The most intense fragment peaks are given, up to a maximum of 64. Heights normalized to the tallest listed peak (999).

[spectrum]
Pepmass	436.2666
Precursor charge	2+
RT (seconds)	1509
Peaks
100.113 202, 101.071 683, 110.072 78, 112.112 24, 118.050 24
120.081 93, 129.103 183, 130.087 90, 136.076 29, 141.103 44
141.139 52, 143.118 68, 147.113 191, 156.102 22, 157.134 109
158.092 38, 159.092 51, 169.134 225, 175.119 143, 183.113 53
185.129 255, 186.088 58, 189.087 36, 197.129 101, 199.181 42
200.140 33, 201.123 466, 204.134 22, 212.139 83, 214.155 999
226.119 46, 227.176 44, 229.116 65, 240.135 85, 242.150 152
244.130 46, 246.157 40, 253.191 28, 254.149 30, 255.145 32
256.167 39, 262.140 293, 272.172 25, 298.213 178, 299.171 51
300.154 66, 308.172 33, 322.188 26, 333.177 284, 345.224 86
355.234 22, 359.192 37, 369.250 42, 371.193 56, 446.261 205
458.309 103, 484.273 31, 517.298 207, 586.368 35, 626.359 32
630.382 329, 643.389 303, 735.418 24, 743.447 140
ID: [Carbamidomethyl]-ALLALADK
Assignment confidence: 0.70
Ions assigned:
mz,ion
101.071,a1
129.103,y1-H2O
130.087,y1-NH3
147.113,y1
157.134,internal-LA-CO
185.129,internal-LA
199.181,internal-LL-CO
214.155,a2
227.176,internal-LL
242.150,b2
244.130,y2-H2O
256.167,internal-ALA
262.140,y2
298.213,internal-LLA
300.154,internal-LAD
333.177,y3
355.234,b3
369.250,internal-LALA
371.193,internal-ALAD
446.261,y4
517.298,y5
630.382,y6

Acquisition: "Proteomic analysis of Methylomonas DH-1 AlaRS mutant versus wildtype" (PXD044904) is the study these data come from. Sample source (organism): Methylomonas sp. Conditions of this sample: strain: DH-1; material: cells; medium: nitrate mineral salts medium with 20% methane. The protease used was trypsin. Spectra from Q Exactive Plus, fragmentation method HCD.